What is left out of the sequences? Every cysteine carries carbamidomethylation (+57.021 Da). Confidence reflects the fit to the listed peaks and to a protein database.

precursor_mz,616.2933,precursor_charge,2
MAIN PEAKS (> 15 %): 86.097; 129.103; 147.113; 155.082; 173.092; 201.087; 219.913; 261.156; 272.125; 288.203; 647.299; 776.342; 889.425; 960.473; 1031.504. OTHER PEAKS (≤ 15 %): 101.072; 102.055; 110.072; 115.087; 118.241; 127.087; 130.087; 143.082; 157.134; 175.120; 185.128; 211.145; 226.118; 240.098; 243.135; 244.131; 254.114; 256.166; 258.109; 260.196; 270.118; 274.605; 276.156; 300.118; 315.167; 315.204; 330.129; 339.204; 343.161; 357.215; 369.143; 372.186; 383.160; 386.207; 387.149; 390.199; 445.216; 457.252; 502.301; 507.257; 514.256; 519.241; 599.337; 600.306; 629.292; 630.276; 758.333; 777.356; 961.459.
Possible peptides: {"AEAALEQEENK": "99%"}
Chemical formula: C50H82N14O22 | Calculated monoisotopic mass: 1230.5728 Da | Intensity explained: 68% | Bond coverage: 9 of 10 | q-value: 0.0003 | Measured neutral mass: 1230.572 Da | Residues whose order the peaks leave open: A1-E2
Assigned peaks: 201.09 = b2, 173.09 = a2, 272.13 = b3, 776.34 = y6, 889.43 = y7, 1031.50 = y9, 960.47 = y8, 86.10 = imm(L/I), 129.10 = y1-H2O, 647.30 = y5, 147.11 = y1, 261.16 = y2, 102.06 = imm(E), 758.33 = y6-H2O, 343.16 = b4, 630.28 = y5-NH3, 143.08 = AA internal, 519.24 = y4, 372.19 = y3-H2O, 130.09 = y1-NH3, 240.10 = EQ-H2O internal, 390.20 = y3, 244.13 = a3, 629.29 = y5-H2O, 315.17 = a4, 258.11 = EQ internal, 254.11 = b3-H2O, 157.13 = AL-CO internal, 256.17 = AAL internal, 243.14 = LE internal, 115.09 = AA-CO internal, 445.22 = y7++, 101.07 = imm(Q), 387.15 = EQE internal, 369.14 = EQE-H2O internal, 185.13 = AL internal

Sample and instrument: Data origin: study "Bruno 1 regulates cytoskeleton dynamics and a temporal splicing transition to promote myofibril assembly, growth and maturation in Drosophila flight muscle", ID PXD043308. The sample material stems from Drosophila melanogaster. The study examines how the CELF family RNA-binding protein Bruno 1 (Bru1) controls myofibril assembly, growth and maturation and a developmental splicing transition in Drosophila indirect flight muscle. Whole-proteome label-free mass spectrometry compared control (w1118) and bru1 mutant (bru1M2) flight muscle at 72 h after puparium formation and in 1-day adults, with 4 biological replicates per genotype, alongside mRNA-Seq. Recorded for this sample: material: flight muscle. The sample was digested using trypsin. The fragmentation method was HCD, and the measurements were made on Q Exactive HF.